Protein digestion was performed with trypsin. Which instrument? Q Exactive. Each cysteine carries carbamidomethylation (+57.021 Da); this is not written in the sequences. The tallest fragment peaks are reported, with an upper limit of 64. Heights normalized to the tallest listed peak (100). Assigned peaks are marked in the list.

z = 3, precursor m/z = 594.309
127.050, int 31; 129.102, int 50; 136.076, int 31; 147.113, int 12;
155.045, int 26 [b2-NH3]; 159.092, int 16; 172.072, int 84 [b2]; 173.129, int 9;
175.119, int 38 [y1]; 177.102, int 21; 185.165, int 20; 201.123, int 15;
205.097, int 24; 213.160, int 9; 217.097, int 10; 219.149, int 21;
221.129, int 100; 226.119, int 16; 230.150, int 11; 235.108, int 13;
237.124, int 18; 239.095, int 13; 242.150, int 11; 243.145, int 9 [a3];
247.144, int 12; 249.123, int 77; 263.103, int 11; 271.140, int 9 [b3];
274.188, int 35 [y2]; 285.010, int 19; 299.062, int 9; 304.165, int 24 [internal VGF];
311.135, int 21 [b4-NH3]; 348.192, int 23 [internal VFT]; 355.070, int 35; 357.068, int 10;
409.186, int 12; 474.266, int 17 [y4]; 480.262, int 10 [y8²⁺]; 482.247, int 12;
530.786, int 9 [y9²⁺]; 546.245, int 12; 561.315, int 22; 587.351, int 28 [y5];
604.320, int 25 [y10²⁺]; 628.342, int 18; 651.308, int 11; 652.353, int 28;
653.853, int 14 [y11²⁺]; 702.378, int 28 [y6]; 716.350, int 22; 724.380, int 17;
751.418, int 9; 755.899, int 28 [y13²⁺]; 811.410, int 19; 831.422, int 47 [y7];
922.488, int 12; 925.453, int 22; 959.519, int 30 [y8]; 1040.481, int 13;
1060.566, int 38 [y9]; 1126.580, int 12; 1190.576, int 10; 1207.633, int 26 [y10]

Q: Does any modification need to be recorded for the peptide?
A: Negative.

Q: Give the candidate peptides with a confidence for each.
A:
1. GNVGFVFTKEDLAEVR - probable

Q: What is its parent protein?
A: 60S acidic ribosomal protein P0 (A0A8C4DFZ8), residues 84 to 99 (other genes whose proteins hold it: 3).

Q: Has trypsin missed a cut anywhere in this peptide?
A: The number of missed sites is 1: after K9.